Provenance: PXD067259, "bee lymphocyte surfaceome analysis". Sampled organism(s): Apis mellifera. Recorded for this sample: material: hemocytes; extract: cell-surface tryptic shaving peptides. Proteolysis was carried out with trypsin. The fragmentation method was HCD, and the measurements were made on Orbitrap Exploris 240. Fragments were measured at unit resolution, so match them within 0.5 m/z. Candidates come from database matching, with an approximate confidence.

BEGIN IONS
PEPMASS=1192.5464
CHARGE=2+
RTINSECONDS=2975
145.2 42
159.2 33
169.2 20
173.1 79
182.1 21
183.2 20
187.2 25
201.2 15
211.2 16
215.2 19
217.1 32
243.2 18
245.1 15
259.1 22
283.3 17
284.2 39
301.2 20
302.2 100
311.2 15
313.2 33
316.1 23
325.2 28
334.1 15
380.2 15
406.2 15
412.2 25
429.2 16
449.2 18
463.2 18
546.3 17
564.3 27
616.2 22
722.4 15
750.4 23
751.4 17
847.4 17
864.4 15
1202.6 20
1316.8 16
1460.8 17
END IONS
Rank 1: TAEFDWNKPINSGFYSTIMY - 0.99
Calculated monoisotopic mass: 2383.0831 Da | Backbone bonds with an ion: 11 of 19 | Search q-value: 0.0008 | Protein match: Hexamerin 70c (Hex70c, A0A8U1C2Y4) | Protein positions: 284-303 | Taxon: Apis mellifera | Neutral mass: 2383.078 Da | Order not shown by the fragments: T1-A2, K8-I10, S12-G13, F14-I18
Ion assignments: y1 at 182.1, y2 at 313.2, b2 at 173.1, b3 at 302.2, b4 at 449.2, b5 at 564.3, b6 at 750.4, b7 at 864.4, b10 at 1202.6, b11 at 1316.8, b13 at 1460.8, b3-H2O at 284.2, b5-H2O at 546.3, b7-NH3 at 847.4, a2 at 145.2, a6 at 722.4, immonium W at 159.2